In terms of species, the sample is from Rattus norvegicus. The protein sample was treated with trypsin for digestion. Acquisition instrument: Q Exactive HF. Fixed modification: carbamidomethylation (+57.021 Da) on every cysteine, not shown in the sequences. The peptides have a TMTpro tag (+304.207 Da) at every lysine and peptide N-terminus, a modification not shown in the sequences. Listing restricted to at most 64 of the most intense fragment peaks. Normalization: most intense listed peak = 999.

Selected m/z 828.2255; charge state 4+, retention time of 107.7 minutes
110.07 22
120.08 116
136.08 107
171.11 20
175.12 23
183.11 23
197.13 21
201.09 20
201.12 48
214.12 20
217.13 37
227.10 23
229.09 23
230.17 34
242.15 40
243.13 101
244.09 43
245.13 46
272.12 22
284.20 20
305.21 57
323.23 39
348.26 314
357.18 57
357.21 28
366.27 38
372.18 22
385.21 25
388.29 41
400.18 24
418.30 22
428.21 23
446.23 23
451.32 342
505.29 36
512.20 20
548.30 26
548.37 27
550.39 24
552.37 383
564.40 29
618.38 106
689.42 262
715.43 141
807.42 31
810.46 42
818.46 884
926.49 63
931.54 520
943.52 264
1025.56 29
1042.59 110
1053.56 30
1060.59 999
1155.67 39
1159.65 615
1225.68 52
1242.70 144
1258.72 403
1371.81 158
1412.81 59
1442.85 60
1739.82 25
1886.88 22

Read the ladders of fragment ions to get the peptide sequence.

Precursor record: m/z 828.2255 | charge 4+ | neutral mass 3308.873 Da.

The y series goes from the C-terminus, and its starting value is water plus a proton (19.018):
y1 451.32: +432.30 = K(+304.21)
y2 552.37: +101.05 = T
y3 715.43: +163.06 = Y
y5 943.52: +228.09 = a gap that could be M + P, or N + N
y6 1042.59: +99.07 = V
y7 1155.67: +113.08 = L/I
y8 1242.70: +87.03 = S
y10 1412.81: +170.11 = a gap that could be A + V, or G + L/I
From: last y ion; to: whole peptide (MH+); difference: 1897.07 = an unresolved gap

From a start of one proton (1.007), the b ions read from the N-terminal end:
b2 505.29: +504.28 = a gap that could be A + E, after taking off the terminal +304.21
b3 618.38: +113.09 = L/I
b4 689.42: +71.04 = A
b5 818.46: +129.04 = E
b6 931.54: +113.08 = L/I
b7 1060.59: +129.05 = E
b8 1159.65: +99.06 = V
b9 1258.72: +99.07 = V
b10 1371.81: +113.09 = L/I
b11 1442.85: +71.04 = A

From b 1442.85, y 1412.81 and the neutral mass: 455.23 = an unresolved gap

That gives <504.28>LAELEVVLA<455.23><170.11>SLV<228.09>YTK; these steps do not settle the rest. Read L as L or I.

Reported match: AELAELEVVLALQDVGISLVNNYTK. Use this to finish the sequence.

The gap of 504.28 is [TMTpro]-AE, calculated 504.287.
The gap of 455.23 is LQDV, calculated 455.238.
The gap of 170.11 is GI, calculated 170.106.
The gap of 228.09 is NN, calculated 228.086.
The peptide's calculated mass is 3308.873 Da.

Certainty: near certain
Peaks accounted for:
mz,ion
136.08,immonium Y
171.11,int. GI
183.11,int. IS-H2O
201.09,int. AE
201.12,int. IS
214.12,int. VN
229.09,int. NN
242.15,int. LQ
243.13,int. EL
244.09,int. QD
272.12,int. DVG
284.20,int. VLA
305.21,tag ion
348.26,a1+
357.18,int. LQD
357.21,int. VGIS
372.18,int. ELE
385.21,int. DVGI
400.18,int. QDVG
428.21,int. ALQD
451.32,y1+
505.29,b2+
552.37,y2+
618.38,b3+
689.42,b4+
715.43,y3+
818.46,b5+
926.49,y5-NH3+
931.54,b6+
943.52,y5+
1025.56,y6-NH3+
1042.59,y6+
1060.59,b7+
1155.67,y7+
1159.65,b8+
1225.68,y8-NH3+
1242.70,y8+
1258.72,b9+
1371.81,b10+
1412.81,y10+
1442.85,b11+